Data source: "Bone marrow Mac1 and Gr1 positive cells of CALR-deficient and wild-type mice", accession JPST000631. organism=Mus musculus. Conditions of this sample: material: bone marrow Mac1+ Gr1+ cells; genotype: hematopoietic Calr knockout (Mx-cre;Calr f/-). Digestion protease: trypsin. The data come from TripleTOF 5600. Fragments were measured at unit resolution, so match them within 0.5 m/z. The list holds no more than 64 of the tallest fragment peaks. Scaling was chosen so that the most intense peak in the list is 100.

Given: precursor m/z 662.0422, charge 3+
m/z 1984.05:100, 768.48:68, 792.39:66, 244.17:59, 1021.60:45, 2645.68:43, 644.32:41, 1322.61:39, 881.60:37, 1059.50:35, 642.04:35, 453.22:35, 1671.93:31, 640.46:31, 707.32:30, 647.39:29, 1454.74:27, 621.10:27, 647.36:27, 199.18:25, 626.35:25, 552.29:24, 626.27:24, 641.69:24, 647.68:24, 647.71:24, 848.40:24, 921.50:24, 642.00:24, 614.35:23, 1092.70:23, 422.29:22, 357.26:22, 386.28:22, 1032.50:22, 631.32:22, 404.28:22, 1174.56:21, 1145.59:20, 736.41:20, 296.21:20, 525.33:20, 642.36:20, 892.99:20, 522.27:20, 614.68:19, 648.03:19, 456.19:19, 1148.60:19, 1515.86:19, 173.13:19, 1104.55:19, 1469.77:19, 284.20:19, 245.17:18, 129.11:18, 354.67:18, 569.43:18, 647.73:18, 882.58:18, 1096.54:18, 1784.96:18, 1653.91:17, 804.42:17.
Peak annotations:
  129.11 y1-18
  173.13 y3^2
  199.18 b2
  357.26 a4
  456.19 b5
  552.29 b12^2
  569.43 y12^2
  792.39 b16^2
  881.60 y8
  882.58 y8 13C
  1032.50 b11
Peptide call: VVVSAVYEGGAAERHGGVVK - 0.90
PTMs: none | Molecular formula: C87H142N26O27 | Cleavages seen: 7 of 19 | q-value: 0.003 | Protein match: Harmonin (Ush1c, Q9ES64) | Residues: 779-798 | Protein's organism: Mus musculus | Order not shown by the fragments: V3-A5, V6-E8, G9-A11, E13-G16, V18-K20